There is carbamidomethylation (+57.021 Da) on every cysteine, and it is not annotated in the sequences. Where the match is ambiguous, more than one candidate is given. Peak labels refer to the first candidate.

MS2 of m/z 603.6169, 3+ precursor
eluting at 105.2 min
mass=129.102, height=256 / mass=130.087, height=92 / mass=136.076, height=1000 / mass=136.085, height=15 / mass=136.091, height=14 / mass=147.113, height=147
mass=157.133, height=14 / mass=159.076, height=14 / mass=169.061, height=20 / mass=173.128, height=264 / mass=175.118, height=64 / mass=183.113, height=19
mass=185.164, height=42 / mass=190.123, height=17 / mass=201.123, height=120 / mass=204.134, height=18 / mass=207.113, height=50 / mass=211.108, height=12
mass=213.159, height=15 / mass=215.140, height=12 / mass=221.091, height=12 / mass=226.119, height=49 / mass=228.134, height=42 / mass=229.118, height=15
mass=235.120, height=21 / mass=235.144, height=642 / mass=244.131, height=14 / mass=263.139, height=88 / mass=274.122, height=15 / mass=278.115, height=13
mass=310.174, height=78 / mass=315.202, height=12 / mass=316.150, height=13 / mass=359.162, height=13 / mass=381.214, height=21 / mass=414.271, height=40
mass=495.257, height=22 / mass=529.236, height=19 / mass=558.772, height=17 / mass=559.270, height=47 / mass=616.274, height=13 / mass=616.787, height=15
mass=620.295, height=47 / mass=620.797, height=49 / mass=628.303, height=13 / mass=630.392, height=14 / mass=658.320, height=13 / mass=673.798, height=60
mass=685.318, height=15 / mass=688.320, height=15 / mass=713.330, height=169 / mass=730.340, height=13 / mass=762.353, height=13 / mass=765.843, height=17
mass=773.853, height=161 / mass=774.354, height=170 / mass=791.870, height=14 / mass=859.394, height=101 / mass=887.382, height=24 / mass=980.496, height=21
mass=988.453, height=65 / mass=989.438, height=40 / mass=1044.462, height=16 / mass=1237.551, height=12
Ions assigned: 129.102: y1-H2O; 130.087: y1-NH3; 136.076: immonium Y; 147.113: y1; 173.128: internal SL-CO; 183.113: internal SL-H2O; 201.123: internal SL; 229.118: internal LD; 235.144: a2; 244.131: internal DK; 263.139: b2; 278.115: internal NY; 310.174: y2; 316.150: internal SLD; 381.214: y3; 495.257: y4; 558.772: y9(2+); 658.320: y5; 673.798: y11(2+); 730.340: y12(2+); 773.853: y13(2+); 774.354: y13(2+) 13C; 859.394: y7
Peptide call: YVSLDDKESNYNAYK
Probability: 99%
Mods: none; Molecular formula: C80H117N19O29; Calculated mass: 1807.8265 Da; Precursor mass error: +1.3 ppm; Matched intensity: 74%; Bond coverage: 10 of 14; Neutral mass: 1807.829 Da

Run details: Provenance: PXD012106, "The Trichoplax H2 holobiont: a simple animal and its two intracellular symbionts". The sample comes from Trichoplax sp. H2. Sample conditions: material: whole animals. Digestion: trypsin. Acquired on Q Exactive with HCD.